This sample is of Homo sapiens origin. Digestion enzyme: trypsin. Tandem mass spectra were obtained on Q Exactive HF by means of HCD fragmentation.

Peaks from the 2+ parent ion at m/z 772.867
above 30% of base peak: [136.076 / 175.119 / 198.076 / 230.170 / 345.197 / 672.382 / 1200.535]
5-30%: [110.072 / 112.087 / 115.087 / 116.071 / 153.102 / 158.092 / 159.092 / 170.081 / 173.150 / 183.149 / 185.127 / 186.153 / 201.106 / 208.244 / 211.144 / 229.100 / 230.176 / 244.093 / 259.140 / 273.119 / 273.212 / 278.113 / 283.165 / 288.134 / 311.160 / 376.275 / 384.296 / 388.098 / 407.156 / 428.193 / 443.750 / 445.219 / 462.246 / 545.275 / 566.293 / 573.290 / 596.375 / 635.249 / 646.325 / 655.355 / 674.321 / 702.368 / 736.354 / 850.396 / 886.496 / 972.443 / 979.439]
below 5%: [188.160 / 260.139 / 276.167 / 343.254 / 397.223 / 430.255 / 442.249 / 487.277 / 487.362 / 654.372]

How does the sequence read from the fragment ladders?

Charge 2+ and m/z 772.867 put the neutral mass of the precursor at 1543.719 Da.

y ladder as read from the C-terminus, with water plus a proton (19.018) as the base:
y1 175.119: +156.101 = R
y 566.293: +391.174 = a stretch that the mass alone does not identify
y 972.443: +406.150 = a stretch that the mass alone does not identify
y 1200.535: +228.092 = perhaps D + L/I, or E + V, or M + P, or N + N (order unknown)
Delta mass, final y ion to intact peptide (MH+): 344.19 = D with the terminal +229.16

We read the b series from the N-terminus, starting from a proton (1.007):
b1 345.197: +344.190 = D with the terminal +229.16
b2 442.249: +97.052 = P
b3 573.290: +131.041 = M
b4 736.354: +163.064 = Y
b5 850.396: +114.042 = N
b6 979.439: +129.043 = E

That gives [+229.1629]-DPMYNE<gap 391.174>R; these steps do not settle the rest.

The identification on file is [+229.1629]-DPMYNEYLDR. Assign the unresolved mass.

The gap of 391.174 is YLD, calculated 391.174.
Total: 1543.718 Da calculated, 1543.719 Da from the precursor.

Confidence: secure, 99%
Ion assignments: [(175.119, "y1"), (566.293, "y4"), (972.443, "y7"), (1200.535, "y9"), (345.197, "b1"), (442.249, "b2"), (573.290, "b3"), (736.354, "b4"), (850.396, "b5"), (979.439, "b6"), (158.092, "y1-NH3"), (273.119, "y2-NH3"), (407.156, "int YNE"), (635.249, "int PMYNE"), (112.087, "immonium R-NH3"), (136.076, "immonium Y"), (230.170, "cleaved tag")]